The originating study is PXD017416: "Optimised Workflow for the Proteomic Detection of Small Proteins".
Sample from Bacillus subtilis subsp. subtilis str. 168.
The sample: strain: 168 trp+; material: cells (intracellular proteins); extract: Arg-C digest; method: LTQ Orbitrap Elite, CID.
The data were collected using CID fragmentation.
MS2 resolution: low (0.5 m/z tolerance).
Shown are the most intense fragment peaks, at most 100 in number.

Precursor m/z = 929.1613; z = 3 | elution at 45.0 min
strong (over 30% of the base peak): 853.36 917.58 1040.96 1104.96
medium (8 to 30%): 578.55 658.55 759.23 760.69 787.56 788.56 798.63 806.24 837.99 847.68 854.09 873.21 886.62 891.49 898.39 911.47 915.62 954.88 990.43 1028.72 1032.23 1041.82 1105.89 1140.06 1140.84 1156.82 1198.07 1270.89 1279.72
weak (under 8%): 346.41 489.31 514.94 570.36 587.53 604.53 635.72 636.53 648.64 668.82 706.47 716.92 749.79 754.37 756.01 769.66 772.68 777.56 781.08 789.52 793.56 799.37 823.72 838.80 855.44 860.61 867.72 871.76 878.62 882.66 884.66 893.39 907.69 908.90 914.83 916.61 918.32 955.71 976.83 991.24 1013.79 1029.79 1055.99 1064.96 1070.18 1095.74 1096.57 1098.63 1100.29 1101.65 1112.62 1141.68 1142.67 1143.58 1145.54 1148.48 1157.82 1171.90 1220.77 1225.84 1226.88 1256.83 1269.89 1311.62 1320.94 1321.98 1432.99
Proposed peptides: {"EVYDAKTAYAIQYLQLKEALQAQK": "99%"}
Mods: none; Chemical formula: C127H201N31O39; Intensity explained: 49%; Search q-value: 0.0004; Neutral mass: 2784.462 Da; Residues whose order the peaks leave open: L20-Q21, A22-K24
Annotated peaks:
1040.96 y18^2
853.36 y22^3
1104.96 y19^2
1198.07 y21^2
990.43 y17^2
915.62 y8
1140.06 y20^2
873.21 y15^2
760.69 y20^3
954.88 y16^2
787.56 y7
1156.82 y10
886.62 y23^3
1028.72 y9
759.23 b13^2
788.56 y7 iso1
658.55 y6
1225.84 b11
1100.29 b19^2
1269.89 y11
1226.88 b11 iso1
587.53 y5
781.08 y13^2
1432.99 y12
878.62 b8
346.41 y3
489.31 b4-H2O
1112.62 b10
1157.82 y10 iso1
1029.79 y9 iso1
1220.77 b21^2
916.61 y8 iso1
706.47 b6